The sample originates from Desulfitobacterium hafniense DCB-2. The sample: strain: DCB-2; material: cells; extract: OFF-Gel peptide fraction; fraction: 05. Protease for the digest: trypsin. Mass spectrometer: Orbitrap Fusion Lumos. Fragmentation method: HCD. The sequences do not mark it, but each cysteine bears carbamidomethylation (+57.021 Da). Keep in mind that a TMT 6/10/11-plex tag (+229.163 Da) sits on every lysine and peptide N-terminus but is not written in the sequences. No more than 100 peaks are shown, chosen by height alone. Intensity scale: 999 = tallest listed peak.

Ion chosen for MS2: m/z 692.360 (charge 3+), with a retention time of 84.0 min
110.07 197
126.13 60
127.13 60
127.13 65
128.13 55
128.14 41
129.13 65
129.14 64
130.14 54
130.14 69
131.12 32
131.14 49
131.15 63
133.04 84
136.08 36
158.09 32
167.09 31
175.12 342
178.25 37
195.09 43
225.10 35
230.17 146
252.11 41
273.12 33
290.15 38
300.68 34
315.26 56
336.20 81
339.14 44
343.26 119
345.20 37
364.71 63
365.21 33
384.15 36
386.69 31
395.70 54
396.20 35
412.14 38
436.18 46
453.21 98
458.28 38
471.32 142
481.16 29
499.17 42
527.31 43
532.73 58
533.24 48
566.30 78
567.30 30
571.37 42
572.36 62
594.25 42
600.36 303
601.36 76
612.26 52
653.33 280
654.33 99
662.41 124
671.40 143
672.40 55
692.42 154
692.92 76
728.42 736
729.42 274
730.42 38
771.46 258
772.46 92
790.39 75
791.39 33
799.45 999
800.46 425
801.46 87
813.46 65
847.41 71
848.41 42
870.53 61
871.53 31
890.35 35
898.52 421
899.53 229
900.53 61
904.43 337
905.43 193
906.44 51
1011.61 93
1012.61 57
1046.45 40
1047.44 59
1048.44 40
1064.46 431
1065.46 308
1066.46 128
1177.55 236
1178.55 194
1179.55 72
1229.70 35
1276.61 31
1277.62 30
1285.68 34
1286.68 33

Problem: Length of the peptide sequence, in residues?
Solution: A total of 17 residues.

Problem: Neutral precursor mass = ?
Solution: (m/z − 1.00728) × 3 = 2074.058 Da.

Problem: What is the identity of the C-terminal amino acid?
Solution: Arginine (R).

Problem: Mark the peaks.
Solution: immonium H 110.07; tag reporter 126.13; tag reporter 127.13; tag reporter 127.13; tag reporter 128.13; tag reporter 128.14; tag reporter 129.13; tag reporter 129.14; tag reporter 130.14; tag reporter 130.14; tag reporter 131.14; tag reporter 131.15; immonium C(cam) 133.04; immonium Y 136.08; y1-17 158.09; internal GH-28 167.09; y1 175.12; internal GH 195.09; internal HS 225.10; intact tag 230.17; internal GGH 252.11; y2-17 273.12; y2 290.15; a1 315.26; internal GGHS 339.14; b1 343.26; y6-18(2+) 386.69; y6(2+) 395.70; y6(2+)+i 396.20; internal CGGH 412.14; y3-17 436.18; y3 453.21; b2 471.32; y9(2+) 532.73; y9(2+)+i 533.24; y4 566.30; y4+i 567.30; a3 572.36; b3 600.36; b3+i 601.36; y5 653.33; y5+i 654.33; b4 671.40; b4+i 672.40; b5 728.42; b5+i 729.42; b5+2i 730.42; a6 771.46; a6+i 772.46; y6 790.39; y6+i 791.39; b6 799.45; b6+i 800.46; b6+2i 801.46; y7 847.41; y7+i 848.41; a7 870.53; a7+i 871.53; b7 898.52; b7+i 899.53; b7+2i 900.53; y8 904.43; y8+i 905.43; y8+2i 906.44; b8 1011.61; b8+i 1012.61; y9-18 1046.45; y9-17 1047.44; y9-17+i 1048.44; y9 1064.46; y9+i 1065.46; y9+2i 1066.46; y10 1177.55; y10+i 1178.55; y10+2i 1179.55; y11 1276.61; y11+i 1277.62; b11 1285.68; b11+i 1286.68

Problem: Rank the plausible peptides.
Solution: LQEAGAVLCGGHSIYDR (near certain, 99%)

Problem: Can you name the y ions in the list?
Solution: y1, y2, y3, y4, y5, y6, y7, y8, y9, y10 and y11.